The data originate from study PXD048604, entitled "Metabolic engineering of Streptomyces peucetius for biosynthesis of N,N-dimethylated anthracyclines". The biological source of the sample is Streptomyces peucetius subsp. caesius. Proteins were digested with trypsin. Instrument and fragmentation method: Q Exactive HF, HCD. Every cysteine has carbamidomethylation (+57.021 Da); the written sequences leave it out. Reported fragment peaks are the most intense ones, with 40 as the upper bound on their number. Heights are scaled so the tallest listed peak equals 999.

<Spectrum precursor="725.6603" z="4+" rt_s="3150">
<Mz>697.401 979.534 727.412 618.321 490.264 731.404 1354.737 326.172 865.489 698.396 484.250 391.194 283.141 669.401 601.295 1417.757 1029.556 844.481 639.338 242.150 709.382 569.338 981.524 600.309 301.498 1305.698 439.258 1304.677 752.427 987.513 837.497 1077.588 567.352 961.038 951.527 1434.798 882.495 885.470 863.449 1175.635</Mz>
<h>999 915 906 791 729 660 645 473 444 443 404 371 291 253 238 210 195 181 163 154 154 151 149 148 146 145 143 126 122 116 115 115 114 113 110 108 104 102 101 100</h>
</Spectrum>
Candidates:
1. VLRAEGAPANPVELKPIDGGALLQVTDR, 99%
Formula: C127H215N37O40; Mass error: +6.7 ppm; Share of listed intensity explained: 72%; Backbone bonds with an ion: 14 of 27; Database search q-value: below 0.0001; Measured neutral mass: 2898.612 Da; Order not fixed by the main ion series: V1-E5, G6-A7, P8-A9, P11-V12, P16-D18, G19-A21, T26-R28
Identified fragments: 697.40 b7+, 979.53 b10+, 618.32 y5+, 490.26 y4+, 731.40 y6+, 1354.74 y13+, 326.17 PVE internal, 865.49 b9+, 391.19 y3+, 283.14 PAN internal, 669.40 a7+, 601.30 y5-NH3+, 1417.76 b14+, 1029.56 y10+, 844.48 y7+, 242.15 LQ internal, 709.38 b14++, 569.34 b5+, 600.31 y5-H2O+, 1304.68 b13+, 837.50 a9+, 567.35 PVELK internal, 961.04 y18++, 1175.64 b12+